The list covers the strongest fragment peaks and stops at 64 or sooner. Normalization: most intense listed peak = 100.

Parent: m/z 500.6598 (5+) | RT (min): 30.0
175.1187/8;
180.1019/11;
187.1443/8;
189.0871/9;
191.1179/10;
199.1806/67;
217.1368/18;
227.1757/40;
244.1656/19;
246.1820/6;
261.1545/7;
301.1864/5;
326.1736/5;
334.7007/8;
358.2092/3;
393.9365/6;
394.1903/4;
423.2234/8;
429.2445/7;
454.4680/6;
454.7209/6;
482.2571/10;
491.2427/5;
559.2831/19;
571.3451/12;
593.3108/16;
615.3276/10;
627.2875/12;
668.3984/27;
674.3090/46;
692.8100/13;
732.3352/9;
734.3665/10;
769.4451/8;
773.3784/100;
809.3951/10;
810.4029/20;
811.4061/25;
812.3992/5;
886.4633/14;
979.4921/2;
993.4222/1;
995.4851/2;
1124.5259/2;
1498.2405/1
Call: KGKPHGSRWDDESHITPPVEVK (low)
Assignments:
175.1187/8 unassigned;
180.1019/11 unassigned;
187.1443/8 unassigned;
189.0871/9 unassigned;
191.1179/10 unassigned;
199.1806/67 unassigned;
217.1368/18 unassigned;
227.1757/40 unassigned;
244.1656/19 unassigned;
246.1820/6 y2;
261.1545/7 unassigned;
301.1864/5 unassigned;
326.1736/5 unassigned;
334.7007/8 y6++;
358.2092/3 unassigned;
393.9365/6 unassigned;
394.1903/4 unassigned;
423.2234/8 unassigned;
429.2445/7 unassigned;
454.4680/6 unassigned;
454.7209/6 unassigned;
482.2571/10 unassigned;
491.2427/5 unassigned;
559.2831/19 unassigned;
571.3451/12 y5;
593.3108/16 unassigned;
615.3276/10 unassigned;
627.2875/12 unassigned;
668.3984/27 y6;
674.3090/46 unassigned;
692.8100/13 unassigned;
732.3352/9 b13-NH3++;
734.3665/10 unassigned;
769.4451/8 y7;
773.3784/100 unassigned;
809.3951/10 unassigned;
810.4029/20 unassigned;
811.4061/25 unassigned;
812.3992/5 unassigned;
886.4633/14 unassigned;
979.4921/2 unassigned;
993.4222/1 unassigned;
995.4851/2 unassigned;
1124.5259/2 unassigned;
1498.2405/1 unassigned

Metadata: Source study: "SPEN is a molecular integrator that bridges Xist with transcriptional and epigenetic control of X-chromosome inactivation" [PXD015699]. Taxonomy: Mus musculus. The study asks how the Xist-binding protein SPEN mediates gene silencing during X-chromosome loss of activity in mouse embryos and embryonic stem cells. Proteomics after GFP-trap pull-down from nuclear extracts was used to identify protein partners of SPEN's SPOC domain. Sample conditions: material: nuclear extract; extract: GFP-trap immunoprecipitate. The peptides come from proteins digested with trypsin. Spectra were acquired by HCD fragmentation; the instrument was Q Exactive HF-X.